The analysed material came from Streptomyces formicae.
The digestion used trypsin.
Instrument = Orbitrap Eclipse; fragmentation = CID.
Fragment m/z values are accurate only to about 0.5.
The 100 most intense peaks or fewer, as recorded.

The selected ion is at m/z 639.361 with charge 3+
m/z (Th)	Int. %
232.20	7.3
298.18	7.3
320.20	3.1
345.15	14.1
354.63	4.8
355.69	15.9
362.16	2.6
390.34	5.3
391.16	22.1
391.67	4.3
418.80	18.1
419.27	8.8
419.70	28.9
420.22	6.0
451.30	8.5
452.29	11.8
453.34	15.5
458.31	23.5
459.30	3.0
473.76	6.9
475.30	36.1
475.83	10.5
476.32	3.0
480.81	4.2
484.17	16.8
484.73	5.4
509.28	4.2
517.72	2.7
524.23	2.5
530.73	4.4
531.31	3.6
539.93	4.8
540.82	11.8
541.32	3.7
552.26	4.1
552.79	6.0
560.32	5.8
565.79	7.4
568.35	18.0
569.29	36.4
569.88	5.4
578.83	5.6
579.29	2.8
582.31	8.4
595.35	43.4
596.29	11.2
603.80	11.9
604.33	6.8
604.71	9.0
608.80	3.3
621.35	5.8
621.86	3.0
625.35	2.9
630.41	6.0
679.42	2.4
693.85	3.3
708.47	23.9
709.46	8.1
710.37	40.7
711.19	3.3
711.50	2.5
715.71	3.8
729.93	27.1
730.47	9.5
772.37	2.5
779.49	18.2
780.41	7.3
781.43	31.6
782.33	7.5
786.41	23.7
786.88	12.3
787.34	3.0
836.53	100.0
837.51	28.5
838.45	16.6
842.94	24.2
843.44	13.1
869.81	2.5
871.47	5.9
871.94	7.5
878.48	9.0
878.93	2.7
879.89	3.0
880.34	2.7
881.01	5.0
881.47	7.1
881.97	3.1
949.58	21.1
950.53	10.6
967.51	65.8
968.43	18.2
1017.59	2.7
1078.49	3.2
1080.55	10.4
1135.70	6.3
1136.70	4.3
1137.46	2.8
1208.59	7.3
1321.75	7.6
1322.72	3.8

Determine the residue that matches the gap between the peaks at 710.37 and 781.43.
They sit 71.06 apart, and that matches alanine (A) (residue mass 71.04).

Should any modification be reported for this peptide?
Yes, it carries a TMTpro tag on the N-terminus.

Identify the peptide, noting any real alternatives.
[+304.2071]-GYGGAAGEIGALHLLGR (confident)

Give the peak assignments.
232.20 = y2; 298.18 = y5^2+; 345.15 = y3; 355.69 = b5^2+; 362.16 = b1; 418.80 = y8^2+; 419.70 = b7^2+; 458.31 = y4; 459.30 = y4 13C; 475.30 = y9^2+; 484.17 = b8^2+; 539.93 = y10^2+; 540.82 = b9^2+; 568.35 = y11^2+; 569.29 = b10^2+; 582.31 = b3; 595.35 = y5; 596.29 = y5 13C; 603.80 = y12^2+; 621.35 = b4-H2O; 708.47 = y6; 709.46 = y6 13C; 710.37 = b5; 711.19 = b5 13C; 729.93 = b13^2+; 779.49 = y7; 780.41 = y7 13C; 781.43 = b6; 782.33 = b6 13C; 786.41 = b14^2+; 836.53 = y8; 837.51 = y8 13C; 842.94 = b15^2+; 871.47 = b16^2+; 949.58 = y9; 950.53 = y9 13C; 967.51 = b8; 968.43 = b8 13C; 1080.55 = b9; 1135.70 = y11; 1136.70 = y11 13C; 1208.59 = b11; 1321.75 = b12; 1322.72 = b12 13C

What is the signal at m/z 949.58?
What appears at m/z 949.58 is y9, namely the last 9 residues (IGALHLLGR), charge 1+.

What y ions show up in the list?
y2, y3, y4, y5, y6, y7, y8, y9, y10, y11 and y12.